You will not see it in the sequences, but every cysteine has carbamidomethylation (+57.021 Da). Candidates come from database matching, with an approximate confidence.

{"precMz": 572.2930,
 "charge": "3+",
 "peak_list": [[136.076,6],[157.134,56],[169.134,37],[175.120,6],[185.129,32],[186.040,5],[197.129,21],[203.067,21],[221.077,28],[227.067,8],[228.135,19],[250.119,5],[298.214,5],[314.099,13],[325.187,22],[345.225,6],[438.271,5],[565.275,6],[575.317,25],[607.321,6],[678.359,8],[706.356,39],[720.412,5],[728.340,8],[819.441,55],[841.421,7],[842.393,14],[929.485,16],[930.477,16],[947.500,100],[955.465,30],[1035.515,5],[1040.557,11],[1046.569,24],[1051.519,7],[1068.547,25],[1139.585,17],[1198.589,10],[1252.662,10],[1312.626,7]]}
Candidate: AILNYAELHNLLEDS (0.90)
Modified residues: none
Calculated monoisotopic mass: 1713.8574 Da
Error: -0.1 ppm
Cleavages seen: 6 of 14
Measured neutral mass: 1713.857 Da
Residues whose order the peaks leave open: A1-I2, N4-Y5, A6-N10, L12-E13, D14-S15
Ion assignments:
* 136.076 = imm. Y
* 157.134 = a(2)
* 185.129 = b(2)
* 203.067 = y(2)-H2O
* 221.077 = y(2)
* 298.214 = b(3)
* 575.317 = b(5)
* 1051.519 = y(9)-H2O
* 1139.585 = b(10)
* 1252.662 = b(11)

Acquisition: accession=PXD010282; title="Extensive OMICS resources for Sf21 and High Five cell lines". The study covers Spodoptera frugiperda and Trichoplusia ni. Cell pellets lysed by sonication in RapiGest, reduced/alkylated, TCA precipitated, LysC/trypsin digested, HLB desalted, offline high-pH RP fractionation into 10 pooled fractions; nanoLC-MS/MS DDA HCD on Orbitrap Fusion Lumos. Conditions of this sample: strain: High Five; material: cells; extract: tryptic peptides, high pH reversed-phase prefractionated; method: MaxQuant Andromeda peak list, HCD FTMS. The digest was prepared with trypsin. These are deconvoluted peaks, so an ion of higher charge, the precursor included, can appear at its 1+ m/z.